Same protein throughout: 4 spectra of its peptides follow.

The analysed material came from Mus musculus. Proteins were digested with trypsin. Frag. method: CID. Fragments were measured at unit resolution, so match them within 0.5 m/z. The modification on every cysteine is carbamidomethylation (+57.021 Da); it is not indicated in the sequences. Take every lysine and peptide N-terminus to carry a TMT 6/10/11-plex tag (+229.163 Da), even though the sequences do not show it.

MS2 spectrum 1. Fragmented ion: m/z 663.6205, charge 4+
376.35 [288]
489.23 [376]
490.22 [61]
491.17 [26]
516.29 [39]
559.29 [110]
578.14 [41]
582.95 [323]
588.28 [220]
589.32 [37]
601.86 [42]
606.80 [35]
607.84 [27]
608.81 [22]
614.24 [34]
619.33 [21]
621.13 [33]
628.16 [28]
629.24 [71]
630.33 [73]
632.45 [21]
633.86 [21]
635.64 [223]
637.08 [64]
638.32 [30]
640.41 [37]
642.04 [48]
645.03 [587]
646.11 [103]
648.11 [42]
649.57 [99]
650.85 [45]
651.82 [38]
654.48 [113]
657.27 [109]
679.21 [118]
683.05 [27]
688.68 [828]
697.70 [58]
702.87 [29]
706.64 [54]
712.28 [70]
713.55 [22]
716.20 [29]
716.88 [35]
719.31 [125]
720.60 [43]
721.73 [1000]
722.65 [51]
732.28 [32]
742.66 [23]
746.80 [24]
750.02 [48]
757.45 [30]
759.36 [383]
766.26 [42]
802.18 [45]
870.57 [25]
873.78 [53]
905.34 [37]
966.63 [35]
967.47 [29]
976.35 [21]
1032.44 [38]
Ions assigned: 376.35 [y1]; 489.23 [y2]; 588.28 [y3]; 719.31 [y4]; 905.34 [y5]; 679.21 [y9²⁺]; 766.26 [b4]; 559.29 [b10³⁺]; 582.95 [b11³⁺]; 645.03 [b12³⁺]; 1032.44 [b13²⁺]; 688.68 [b13³⁺]; 721.73 [b14³⁺]; 759.36 [b15³⁺ or y15³⁺]; 490.22 [y2 M+1]; 589.32 [y3 M+1]
ID: FFLENGKHDEAWMVLK (prob. 0.99)

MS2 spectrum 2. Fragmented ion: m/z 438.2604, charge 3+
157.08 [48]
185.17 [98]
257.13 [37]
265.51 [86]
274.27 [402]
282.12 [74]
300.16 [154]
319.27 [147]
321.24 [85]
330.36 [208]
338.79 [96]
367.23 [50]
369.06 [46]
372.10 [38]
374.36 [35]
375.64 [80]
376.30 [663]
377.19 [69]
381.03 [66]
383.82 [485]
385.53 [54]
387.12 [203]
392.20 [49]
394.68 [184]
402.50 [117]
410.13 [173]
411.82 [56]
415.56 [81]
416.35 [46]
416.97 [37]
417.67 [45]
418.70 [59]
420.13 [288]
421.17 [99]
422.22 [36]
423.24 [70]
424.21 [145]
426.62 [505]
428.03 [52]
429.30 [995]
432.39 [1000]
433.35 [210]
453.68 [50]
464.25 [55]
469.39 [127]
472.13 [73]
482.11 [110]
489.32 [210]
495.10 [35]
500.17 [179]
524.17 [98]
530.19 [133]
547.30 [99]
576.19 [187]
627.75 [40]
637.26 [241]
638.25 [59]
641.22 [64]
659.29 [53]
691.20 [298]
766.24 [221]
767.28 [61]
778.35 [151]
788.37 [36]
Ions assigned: 376.30 [y1]; 547.30 [y3]; 274.27 [y3²⁺]; 338.79 [y4²⁺]; 524.17 [b2]; 637.26 [b3]; 766.24 [b4]; 383.82 [b4²⁺]; 530.19 [y3-NH3]; 432.39 [precursor-H2O³⁺]; 638.25 [b3 M+1]; 767.28 [b4 M+1]
ID: FFLENGK (prob. 0.98)

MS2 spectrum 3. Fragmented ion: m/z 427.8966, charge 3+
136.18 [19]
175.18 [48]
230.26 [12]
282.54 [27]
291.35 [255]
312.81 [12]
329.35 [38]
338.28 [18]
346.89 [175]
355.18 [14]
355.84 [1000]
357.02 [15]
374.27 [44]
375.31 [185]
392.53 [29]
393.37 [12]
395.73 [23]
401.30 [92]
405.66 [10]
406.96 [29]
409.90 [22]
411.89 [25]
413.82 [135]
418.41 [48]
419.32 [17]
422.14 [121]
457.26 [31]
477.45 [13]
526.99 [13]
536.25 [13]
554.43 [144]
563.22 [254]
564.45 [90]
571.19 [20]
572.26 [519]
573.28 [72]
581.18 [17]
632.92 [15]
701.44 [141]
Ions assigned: 175.18 [y1]; 418.41 [y3]; 291.35 [y4²⁺]; 355.84 [y5²⁺]; 329.35 [b1]; 457.26 [b2]; 572.26 [b3]; 701.44 [b4]; 401.30 [y3-NH3]; 346.89 [y5-H2O²⁺]; 554.43 [b7²⁺ or b3-H2O]; 422.14 [precursor-H2O³⁺]; 419.32 [y3 M+1]; 573.28 [b3 M+1]
ID: VQDEYSRR (prob. 0.99)

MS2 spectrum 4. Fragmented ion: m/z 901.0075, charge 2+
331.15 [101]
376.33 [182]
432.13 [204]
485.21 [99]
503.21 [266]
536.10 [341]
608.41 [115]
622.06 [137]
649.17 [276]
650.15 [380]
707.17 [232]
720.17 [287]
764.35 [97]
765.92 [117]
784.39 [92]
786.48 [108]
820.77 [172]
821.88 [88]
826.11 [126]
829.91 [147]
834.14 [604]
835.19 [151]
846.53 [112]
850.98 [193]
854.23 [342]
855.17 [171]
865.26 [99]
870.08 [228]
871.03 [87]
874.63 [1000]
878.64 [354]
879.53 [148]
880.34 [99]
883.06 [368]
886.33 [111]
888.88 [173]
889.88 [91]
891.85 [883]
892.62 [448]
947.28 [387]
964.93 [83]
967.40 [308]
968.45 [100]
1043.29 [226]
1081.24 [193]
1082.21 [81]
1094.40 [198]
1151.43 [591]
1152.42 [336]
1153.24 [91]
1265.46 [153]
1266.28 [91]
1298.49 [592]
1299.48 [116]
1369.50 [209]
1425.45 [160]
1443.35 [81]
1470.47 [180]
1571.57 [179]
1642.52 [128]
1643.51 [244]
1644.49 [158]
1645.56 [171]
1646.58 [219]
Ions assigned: 536.10 [y2]; 649.17 [y3]; 720.17 [y4]; 834.14 [y5]; 947.28 [y6]; 1094.40 [y7]; 1151.43 [y8]; 1298.49 [y9]; 1369.50 [y10]; 1470.47 [y11]; 331.15 [b1]; 432.13 [b2]; 503.21 [b3]; 650.15 [b4]; 707.17 [b5]; 854.23 [b6]; 967.40 [b7]; 1081.24 [b8]; 1265.46 [b10]; 1425.45 [b11]; 485.21 [b3-H2O]; 891.85 [precursor-H2O²⁺]; 835.19 [y5 M+1]; 855.17 [b6 M+1]; 968.45 [b7 M+1]; 1082.21 [b8 M+1]; 1266.28 [b10 M+1]; 1299.48 [y9 M+1]
ID: TTAFGFLNALCK (prob. 0.99)

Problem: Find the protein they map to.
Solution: Synaptic vesicle glycoprotein 2A (Sv2a, Q9JIS5).

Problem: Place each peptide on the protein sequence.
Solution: VQDEYSRR (37-44), FFLENGK (360-366), FFLENGKHDEAWMVLK (360-375), TTAFGFLNALCK (683-694).

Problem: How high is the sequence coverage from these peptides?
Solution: Coverage: 36 of 742 residues, 5%.